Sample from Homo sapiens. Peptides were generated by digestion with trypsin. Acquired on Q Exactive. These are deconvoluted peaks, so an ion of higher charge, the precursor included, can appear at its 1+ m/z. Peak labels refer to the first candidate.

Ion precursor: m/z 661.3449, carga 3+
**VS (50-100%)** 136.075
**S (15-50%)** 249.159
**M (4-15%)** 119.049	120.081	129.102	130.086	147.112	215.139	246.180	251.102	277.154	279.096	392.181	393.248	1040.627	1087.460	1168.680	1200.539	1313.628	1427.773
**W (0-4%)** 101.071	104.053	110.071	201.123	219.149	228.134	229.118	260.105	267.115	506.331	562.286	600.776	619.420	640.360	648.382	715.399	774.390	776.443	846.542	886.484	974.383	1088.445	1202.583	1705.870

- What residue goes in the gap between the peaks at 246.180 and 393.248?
  The residue mass of phenylalanine (F) is 147.068, which matches the gap of 147.068.

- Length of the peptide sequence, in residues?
  16 residues long.

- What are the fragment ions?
    101.071 Q immonium
  104.053 M immonium
  110.071 H immonium
  120.081 F immonium
  129.102 y1-H2O
  130.086 y1-NH3
  136.075 Y immonium
  147.112 y1
  201.123 int LD-CO
  228.134 int NL
  229.118 int LD
  246.180 y2
  249.159 a2
  251.102 int DY-CO
  260.105 int MQ
  277.154 b2
  279.096 int DY
  392.181 b3
  393.248 y3
  506.331 y4
  619.420 y5
  640.360 y11-NH3++
  846.542 y7
  1040.627 y9
  1168.680 y10
  1427.773 y12
  1705.870 y14

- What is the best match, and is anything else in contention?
  YLDYMQQGHNLLIFVK
Chance of being right: 99%
Not ruled out: none close

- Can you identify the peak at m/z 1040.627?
  What appears at m/z 1040.627 is y9, namely the last 9 residues (GHNLLIFVK), charge 1+.